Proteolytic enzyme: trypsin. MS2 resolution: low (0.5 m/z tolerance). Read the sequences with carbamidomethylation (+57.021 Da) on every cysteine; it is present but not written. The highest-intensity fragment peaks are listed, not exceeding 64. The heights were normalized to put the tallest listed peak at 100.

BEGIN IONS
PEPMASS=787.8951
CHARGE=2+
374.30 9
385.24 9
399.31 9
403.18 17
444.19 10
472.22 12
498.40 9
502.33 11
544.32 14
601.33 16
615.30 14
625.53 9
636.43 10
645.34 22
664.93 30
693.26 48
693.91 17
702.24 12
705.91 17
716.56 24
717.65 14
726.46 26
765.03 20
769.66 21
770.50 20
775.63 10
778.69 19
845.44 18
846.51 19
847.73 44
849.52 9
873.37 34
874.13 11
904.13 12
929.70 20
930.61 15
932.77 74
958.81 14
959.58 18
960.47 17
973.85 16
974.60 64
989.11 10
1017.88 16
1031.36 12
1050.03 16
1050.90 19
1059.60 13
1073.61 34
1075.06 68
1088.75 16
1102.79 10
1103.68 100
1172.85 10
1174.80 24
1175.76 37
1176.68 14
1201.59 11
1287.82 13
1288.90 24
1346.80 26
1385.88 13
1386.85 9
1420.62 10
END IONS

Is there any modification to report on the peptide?
Yes, the following: a heavy SILAC label on K13.

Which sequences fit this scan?
DIGWETFTDEIIK[+8.0142] (99%)

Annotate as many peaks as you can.
y(5) 625.53 | y(6) +T 726.46 | y(7) +F 873.37 | y(8) +T 974.60 | y(9) +E 1103.68 | y(11) +GW 1346.80 | b(4) 472.22 | b(5) +E 601.33 | b(6) +T 702.24 | b(7) +F 849.52 | b(12) 1420.62 | y(11)-H2O++ 664.93 | a(4) 444.19

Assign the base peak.
The ion y(9) accounts for m/z 1103.68: the last 9 residues (ETFTDEIIK), charge 1+.

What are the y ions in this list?
y5, y6, y7, y8, y9 and y11.

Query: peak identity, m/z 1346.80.
m/z 1346.80 is assigned as y(11), that is, the last 11 residues (GWETFTDEIIK), charge 1+.